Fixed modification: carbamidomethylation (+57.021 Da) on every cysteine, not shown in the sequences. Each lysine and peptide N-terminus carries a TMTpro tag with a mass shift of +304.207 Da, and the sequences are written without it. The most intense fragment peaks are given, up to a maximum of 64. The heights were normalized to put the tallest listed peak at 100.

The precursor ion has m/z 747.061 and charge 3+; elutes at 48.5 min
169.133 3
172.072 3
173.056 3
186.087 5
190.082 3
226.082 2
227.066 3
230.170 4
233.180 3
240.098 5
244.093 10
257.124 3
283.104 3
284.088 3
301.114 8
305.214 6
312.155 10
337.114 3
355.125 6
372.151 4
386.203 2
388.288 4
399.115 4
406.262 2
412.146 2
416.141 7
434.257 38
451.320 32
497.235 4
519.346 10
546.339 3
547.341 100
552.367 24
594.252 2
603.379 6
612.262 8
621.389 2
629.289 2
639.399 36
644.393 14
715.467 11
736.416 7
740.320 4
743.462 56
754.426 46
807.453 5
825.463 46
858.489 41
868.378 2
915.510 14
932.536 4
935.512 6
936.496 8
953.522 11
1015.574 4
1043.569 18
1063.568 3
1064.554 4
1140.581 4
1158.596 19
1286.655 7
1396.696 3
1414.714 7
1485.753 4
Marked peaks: 451.320 = y1 | 552.367 = y2 | 639.399 = y3 | 754.426 = y4 | 825.463 = y5 | 953.522 = y6 | 434.257 = b1 | 547.341 = b2 | 644.393 = b3 | 743.462 = b4 | 858.489 = b5 | 915.510 = b6 | 1043.569 = b7 | 1158.596 = b8 | 1286.655 = b9 | 1414.714 = b10 | 1485.753 = b11 | 621.389 = y3-H2O | 736.416 = y4-H2O | 807.453 = y5-H2O | 935.512 = y6-H2O | 936.496 = y6-NH3 | 1063.568 = y7-H2O | 1064.554 = y7-NH3 | 1140.581 = b8-H2O | 1396.696 = b10-H2O | 406.262 = a1 | 519.346 = a2 | 715.467 = a4 | 1015.574 = a7 | 173.056 = internal DG | 186.087 = internal GQ | 244.093 = internal QD | 257.124 = internal QQ | 301.114 = internal DGQ | 312.155 = internal PVD | 372.151 = internal QDQ | 416.141 = internal DGQD | 497.235 = internal PVDGQ | 612.262 = internal PVDGQD | 305.214 = whole tag
Sequences that fit:
  EIPVDGQDQQADSTK 0.99
Mods: only the fixed ones
Elemental formula: C82[13C]14H157N21[15N]4O35
Theoretical neutral mass: 2238.1625 Da
Intensity explained: 89%
From protein: RAS protein activator like 2 (Rasal2, A0A8I6ABU3)
Residues: 110-124
Neutral mass: 2238.161 Da

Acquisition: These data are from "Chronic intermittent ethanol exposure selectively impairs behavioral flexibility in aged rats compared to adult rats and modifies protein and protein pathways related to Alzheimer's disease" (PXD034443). The sample derives from Rattus norvegicus. Sample conditions: material: hippocampus; time: aged (70 weeks old at start); tmt mix: ethanol gavage and water gavage rats; fraction: 12. The peptides come from proteins digested with trypsin. Data acquired on Q Exactive HF.